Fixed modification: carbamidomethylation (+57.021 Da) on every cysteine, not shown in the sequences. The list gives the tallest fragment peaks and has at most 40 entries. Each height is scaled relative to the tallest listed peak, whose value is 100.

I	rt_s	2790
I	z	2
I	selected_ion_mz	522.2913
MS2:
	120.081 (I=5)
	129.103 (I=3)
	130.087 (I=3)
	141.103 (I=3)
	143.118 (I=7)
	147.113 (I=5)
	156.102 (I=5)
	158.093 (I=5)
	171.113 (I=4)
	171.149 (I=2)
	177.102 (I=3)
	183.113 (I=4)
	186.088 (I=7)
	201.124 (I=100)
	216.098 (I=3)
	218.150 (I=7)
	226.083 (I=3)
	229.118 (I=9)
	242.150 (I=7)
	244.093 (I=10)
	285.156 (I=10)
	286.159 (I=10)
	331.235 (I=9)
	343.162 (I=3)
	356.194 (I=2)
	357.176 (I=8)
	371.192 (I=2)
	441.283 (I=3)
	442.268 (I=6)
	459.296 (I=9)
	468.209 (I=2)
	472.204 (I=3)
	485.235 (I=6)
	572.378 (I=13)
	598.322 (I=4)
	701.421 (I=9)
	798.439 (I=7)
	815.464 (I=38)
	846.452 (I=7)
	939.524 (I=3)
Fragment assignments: 129.103 [y1-H2O], 130.087 [y1-NH3], 147.113 [y1], 201.124 [a2], 216.098 [int(NE-CO)], 218.150 [y2], 226.083 [int(NE-H2O)], 229.118 [b2], 242.150 [int(IQ)], 244.093 [int(NE)], 331.235 [y3], 343.162 [b3], 357.176 [int(INE)], 371.192 [int(EIQ)], 441.283 [y4-H2O], 442.268 [y4-NH3], 459.296 [y4], 472.204 [b4], 485.235 [int(NEIQ)], 572.378 [y5], 701.421 [y6], 798.439 [y7-NH3], 815.464 [y7]
Candidate sequences:
1. DINEIQLAK: secure, 99%
Share of listed intensity explained: 76% | Observed mass: 1042.568 Da

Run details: Sample origin: Moorella thermoacetica ATCC 39073. Sample details: strain: ATCC 39073. Digest: trypsin. Run on Orbitrap Fusion Lumos, fragmented with HCD.